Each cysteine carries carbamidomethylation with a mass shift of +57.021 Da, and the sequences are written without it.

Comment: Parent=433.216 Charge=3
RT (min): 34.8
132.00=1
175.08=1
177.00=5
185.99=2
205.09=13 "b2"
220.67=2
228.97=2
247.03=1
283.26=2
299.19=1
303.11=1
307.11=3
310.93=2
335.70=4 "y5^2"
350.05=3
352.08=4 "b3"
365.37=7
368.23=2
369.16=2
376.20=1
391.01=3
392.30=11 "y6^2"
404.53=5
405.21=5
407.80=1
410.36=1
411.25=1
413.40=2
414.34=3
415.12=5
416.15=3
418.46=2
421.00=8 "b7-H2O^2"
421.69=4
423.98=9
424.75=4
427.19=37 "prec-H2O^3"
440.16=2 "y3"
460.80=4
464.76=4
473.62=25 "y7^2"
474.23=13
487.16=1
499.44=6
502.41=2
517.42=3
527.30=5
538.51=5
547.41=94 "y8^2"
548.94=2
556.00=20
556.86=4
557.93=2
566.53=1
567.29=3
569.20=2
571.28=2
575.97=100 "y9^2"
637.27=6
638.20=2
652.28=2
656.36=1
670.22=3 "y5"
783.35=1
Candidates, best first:
1. FGFYLTEHQR - 99%
Formula: C61H84N16O16 | Theoretical neutral mass: 1296.6251 Da | Matched intensity: 63% | Bond coverage: 6 of 9 | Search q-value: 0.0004 | Measured neutral mass: 1296.626 Da

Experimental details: Synthetic tryptic peptides representing human proteins were made in pools of about 1,000 peptides and measured by LC-MS/MS. Runs differ by peptide pool and by fragmentation method (HCD, CID, ETD, EThCD), to build a spectral library for deep-learning spectrum prediction. Fragmentation: CID; instrument: Orbitrap Fusion ETD. Fragments were measured at unit resolution, so match them within 0.5 m/z. Sample: chemically synthesised peptides.